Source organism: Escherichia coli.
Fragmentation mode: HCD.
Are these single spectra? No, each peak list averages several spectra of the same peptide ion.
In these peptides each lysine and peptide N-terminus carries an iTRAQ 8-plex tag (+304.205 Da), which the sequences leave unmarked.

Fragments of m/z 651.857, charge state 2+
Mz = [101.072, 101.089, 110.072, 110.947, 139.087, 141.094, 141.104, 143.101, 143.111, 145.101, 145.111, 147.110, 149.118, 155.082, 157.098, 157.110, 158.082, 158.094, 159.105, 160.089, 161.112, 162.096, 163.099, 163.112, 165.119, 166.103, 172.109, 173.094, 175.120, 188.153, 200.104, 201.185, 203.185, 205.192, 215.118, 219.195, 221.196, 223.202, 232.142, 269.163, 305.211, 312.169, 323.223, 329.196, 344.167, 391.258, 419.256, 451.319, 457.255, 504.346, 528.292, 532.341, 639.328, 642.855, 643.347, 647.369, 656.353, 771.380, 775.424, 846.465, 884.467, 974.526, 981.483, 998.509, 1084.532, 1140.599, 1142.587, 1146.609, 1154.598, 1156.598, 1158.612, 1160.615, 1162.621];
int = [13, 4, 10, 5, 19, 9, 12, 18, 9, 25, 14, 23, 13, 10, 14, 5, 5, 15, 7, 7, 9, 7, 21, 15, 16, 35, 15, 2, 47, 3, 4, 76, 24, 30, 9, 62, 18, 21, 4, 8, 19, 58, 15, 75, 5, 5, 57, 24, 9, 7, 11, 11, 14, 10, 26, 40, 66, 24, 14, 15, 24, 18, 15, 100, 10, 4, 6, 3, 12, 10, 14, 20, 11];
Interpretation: NLDQAQPGR
Match confidence: near certain
Other contenders: none in contention
Modified residues: only the fixed ones; Calculated monoisotopic mass: 1301.6995 Da; Intensity explained: 42%; Bonds covered: 8 of 8; From protein: UPF0194 membrane protein YbhG (ybhG, P75777); Order not shown by the fragments: none
Assigned peaks: 101.072 imm(Q); 157.110 y1-H2O+; 158.094 y1-NH3+; 175.120 y1+; 215.118 y2-NH3+; 232.142 y2+; 305.211 whole tag; 312.169 y3-NH3+; 329.196 y3+; 391.258 a1+; 419.256 b1+; 457.255 y4+; 504.346 a2+; 528.292 y5+; 532.341 b2+; 639.328 y6-NH3+; 642.855 precursor-H2O++; 643.347 precursor-NH3++; 647.369 b3+; 656.353 y6+; 771.380 y7+; 775.424 b4+; 846.465 b5+; 884.467 y8+; 974.526 b6+